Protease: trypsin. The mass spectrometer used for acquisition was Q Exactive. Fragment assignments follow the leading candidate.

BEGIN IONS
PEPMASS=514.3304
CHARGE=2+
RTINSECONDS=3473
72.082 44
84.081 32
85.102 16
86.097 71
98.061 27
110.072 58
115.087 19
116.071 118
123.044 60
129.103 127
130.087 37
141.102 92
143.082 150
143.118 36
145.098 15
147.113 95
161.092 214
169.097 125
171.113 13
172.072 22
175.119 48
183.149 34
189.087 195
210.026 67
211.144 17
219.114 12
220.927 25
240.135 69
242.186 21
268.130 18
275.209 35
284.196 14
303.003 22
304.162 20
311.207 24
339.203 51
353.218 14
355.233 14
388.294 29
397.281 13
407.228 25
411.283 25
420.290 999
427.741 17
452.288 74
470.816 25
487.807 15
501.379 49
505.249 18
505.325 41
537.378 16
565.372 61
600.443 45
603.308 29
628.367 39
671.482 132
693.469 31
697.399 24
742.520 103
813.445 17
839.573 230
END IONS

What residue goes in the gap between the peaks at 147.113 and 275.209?
The difference is 128.096, which corresponds to lysine (K), residue mass 128.095.

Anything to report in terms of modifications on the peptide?
None to report.

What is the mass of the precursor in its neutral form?
1026.646 Da, which is the difference m/z − 1.00728 multiplied by 2.

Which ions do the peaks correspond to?
72.082: immonium V, 84.081: immonium K-NH3, 86.097: immonium L/I, 115.087: int AA-CO, 129.103: y1-H2O, 130.087: y1-NH3, 141.102: int PA-CO, 143.082: int AA, 143.118: int AV-CO, 147.113: y1, 161.092: a2, 169.097: int PA, 171.113: int AV, 189.087: b2, 240.135: int PAA, 242.186: int LK, 268.130: b3-H2O, 275.209: y2, 284.196: int AVL, 339.203: int PAAV, 355.233: int AAVL, 388.294: y3, 397.281: int AVLL, 420.290: y8²⁺, 452.288: int PAAVL, 470.816: y9²⁺, 501.379: y4, 505.325: prec-H2O²⁺, 565.372: int PAAVLL, 600.443: y5, 671.482: y6, 742.520: y7, 839.573: y8

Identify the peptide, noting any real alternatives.
* STPAAVLLKK (almost certain, 99%)

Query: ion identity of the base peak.
Peak m/z 420.290 -> y8²⁺: the last 8 residues (PAAVLLKK), charge 2+.

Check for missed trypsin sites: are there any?
missed=1; after K9.

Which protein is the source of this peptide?
Large ribosomal subunit protein uL11 (rplK, Q9HWC5), residues 73 to 82.

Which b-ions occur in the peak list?
b2.